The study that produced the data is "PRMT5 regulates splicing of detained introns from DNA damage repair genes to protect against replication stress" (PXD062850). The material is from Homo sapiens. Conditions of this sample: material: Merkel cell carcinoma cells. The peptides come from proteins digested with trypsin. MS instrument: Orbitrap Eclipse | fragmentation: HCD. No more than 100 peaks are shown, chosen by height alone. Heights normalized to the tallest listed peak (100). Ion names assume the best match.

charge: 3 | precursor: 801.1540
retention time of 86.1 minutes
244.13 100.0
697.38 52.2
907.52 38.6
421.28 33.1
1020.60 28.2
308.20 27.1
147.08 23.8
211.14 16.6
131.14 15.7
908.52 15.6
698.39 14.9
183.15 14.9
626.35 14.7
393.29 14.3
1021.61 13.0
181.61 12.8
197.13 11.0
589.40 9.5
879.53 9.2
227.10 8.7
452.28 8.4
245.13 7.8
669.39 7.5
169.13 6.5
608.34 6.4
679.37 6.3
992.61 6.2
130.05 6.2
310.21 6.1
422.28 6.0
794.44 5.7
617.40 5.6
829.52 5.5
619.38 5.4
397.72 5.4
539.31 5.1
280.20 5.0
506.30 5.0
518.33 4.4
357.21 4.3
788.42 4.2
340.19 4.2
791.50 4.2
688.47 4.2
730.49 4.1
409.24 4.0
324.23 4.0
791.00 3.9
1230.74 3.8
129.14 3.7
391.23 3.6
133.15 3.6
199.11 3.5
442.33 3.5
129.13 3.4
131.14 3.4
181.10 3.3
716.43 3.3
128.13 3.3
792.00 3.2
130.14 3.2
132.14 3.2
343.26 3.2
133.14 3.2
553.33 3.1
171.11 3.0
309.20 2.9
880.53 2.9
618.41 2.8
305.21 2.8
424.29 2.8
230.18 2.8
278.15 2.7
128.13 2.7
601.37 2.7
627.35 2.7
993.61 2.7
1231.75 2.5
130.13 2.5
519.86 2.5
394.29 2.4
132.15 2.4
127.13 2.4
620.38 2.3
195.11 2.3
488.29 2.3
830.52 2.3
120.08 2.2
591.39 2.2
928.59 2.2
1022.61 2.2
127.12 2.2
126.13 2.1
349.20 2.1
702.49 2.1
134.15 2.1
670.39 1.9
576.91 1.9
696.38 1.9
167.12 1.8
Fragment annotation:
147.08	y1
244.13	y2
357.21	y3
553.33	y5
452.28	b1
539.31	b2
626.35	b3
697.38	b4
794.44	b5
907.52	b6
1020.60	b7
1230.74	b9
227.10	y2-NH3
340.19	y3-NH3
608.34	b3-H2O
679.37	b4-H2O
424.29	a1
669.39	a4
879.53	a6
992.61	a7
167.12	int(PP-CO)
169.13	int(PV-CO)
171.11	int(PT-CO)
181.10	int(PT-H2O)
183.15	int(PL-CO)
195.11	int(PP)
197.13	int(PV)
199.11	int(PT)
211.14	int(PL)
308.20	int(PLP)
310.21	int(IPV)
324.23	int(PLI)
409.24	int(PLPT)
421.28	int(PLIP)
506.30	int(PLPTP)
518.33	int(PPIIP)
617.40	int(PPIIPV)
619.38	int(PTPPII)
120.08	imm(F)
305.21	cleaved tag
126.13	reporter
127.12	reporter
127.13	reporter
128.13	reporter
128.13	reporter
129.13	reporter
129.14	reporter
130.13	reporter
130.14	reporter
131.14	reporter
131.14	reporter
132.14	reporter
132.15	reporter
133.14	reporter
133.15	reporter
134.15	reporter
245.13	y2 M+1
309.20	int(PLP) M+1
422.28	int(PLIP) M+1
618.41	int(PPIIPV) M+1
620.38	int(PTPPII) M+1
627.35	b3 M+1
670.39	a4 M+1
698.39	b4 M+1
880.53	a6 M+1
908.52	b6 M+1
993.61	a7 M+1
1021.61	b7 M+1
1022.61	b7 M+2
1231.75	b9 M+1
First choice: [+304.2071]-FSSAPLIPLPTPPIIPVLPQ
Probability: 0.99
Not ruled out: nothing close
Modifications: a TMTpro tag on the N-terminus
Elemental formula: C111[13C]7H190N22[15N]2O28
Cleavages seen: 12 of 19
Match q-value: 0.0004
Measured neutral mass: 2400.440 Da